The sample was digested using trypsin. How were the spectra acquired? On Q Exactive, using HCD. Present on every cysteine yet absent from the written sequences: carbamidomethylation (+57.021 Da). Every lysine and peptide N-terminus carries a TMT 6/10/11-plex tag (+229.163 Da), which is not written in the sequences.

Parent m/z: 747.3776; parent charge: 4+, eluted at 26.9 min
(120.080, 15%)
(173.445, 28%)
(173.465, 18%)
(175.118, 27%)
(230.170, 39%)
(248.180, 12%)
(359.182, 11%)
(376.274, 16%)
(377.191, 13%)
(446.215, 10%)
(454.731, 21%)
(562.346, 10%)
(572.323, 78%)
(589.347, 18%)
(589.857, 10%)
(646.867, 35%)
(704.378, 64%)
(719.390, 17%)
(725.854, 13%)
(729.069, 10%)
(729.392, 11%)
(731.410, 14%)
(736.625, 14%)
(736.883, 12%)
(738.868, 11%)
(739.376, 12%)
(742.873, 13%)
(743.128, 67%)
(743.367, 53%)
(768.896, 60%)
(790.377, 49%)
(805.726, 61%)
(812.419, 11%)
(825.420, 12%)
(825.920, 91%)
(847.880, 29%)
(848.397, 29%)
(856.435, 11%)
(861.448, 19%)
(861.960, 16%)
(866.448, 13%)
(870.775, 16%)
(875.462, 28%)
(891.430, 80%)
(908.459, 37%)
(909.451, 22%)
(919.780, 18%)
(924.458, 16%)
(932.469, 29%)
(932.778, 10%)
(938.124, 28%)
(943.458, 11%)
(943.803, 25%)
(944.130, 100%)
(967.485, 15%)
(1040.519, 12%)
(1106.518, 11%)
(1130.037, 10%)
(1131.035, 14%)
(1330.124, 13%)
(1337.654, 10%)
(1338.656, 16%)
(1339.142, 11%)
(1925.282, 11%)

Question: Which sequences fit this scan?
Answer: GGLDFTKDDENVNSQPFM(ox)RWR
Est. probability: 90%
Lower-ranked matches: GGLDFTKDDENVNSQPFMRW(ox)R 5%
Positional isomers that this scan does not fully resolve.

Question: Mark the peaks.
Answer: 825.920 is b11++; 891.430 is y6-NH3; 572.323 is b4; 743.128 is parent-NH3++++; 704.378 is b9++; 805.726 is y17+++; 768.896 is b10++; 790.377 is y12++; 230.170 is cleaved tag; 908.459 is y6; 646.867 is b8++; 847.880 is y13++; 932.469 is b13++; 938.124 is b20+++; 875.462 is b12++; 175.118 is y1; 454.731 is y6++; 589.347 is b7++; 719.390 is b5; 967.485 is b14-NH3++; 120.080 is imm. F; 866.448 is b12-H2O++; 742.873 is parent-H2O++++; 725.854 is y11++; 1106.518 is y8-NH3; 446.215 is y6-NH3++

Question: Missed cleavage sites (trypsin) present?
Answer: 2 found, after K7 and R19.

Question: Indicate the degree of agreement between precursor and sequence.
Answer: The computed m/z is 747.3775; the error is therefore +0.1 ppm.